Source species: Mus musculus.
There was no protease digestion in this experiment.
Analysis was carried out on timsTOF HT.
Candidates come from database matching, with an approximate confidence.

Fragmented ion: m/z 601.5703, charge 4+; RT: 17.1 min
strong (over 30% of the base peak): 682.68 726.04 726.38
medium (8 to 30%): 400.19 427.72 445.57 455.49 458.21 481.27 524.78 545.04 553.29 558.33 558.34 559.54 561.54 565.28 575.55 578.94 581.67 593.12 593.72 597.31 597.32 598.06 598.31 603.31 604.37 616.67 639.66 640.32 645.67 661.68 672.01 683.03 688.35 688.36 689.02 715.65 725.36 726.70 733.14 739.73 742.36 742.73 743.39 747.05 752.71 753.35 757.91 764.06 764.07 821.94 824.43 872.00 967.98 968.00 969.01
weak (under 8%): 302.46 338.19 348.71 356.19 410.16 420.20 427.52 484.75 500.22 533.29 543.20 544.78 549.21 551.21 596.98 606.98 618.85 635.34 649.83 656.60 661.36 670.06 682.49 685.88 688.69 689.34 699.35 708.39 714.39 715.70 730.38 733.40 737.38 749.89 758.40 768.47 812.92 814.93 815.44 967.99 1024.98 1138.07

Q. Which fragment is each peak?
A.
544.78  y18++++
558.33  y5
597.31  parent-NH3++++
598.31  b5
645.67  y16+++
688.35  y17+++
714.39  y12++
726.04  y18+++
757.91  y13++
764.06  y19+++
812.92  y14-H2O++
821.94  y14++
824.43  y7
967.99  y16++

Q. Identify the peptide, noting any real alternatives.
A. LNLQEYQSKKLM[Oxidation]SEHGVRVQ, probability 0.99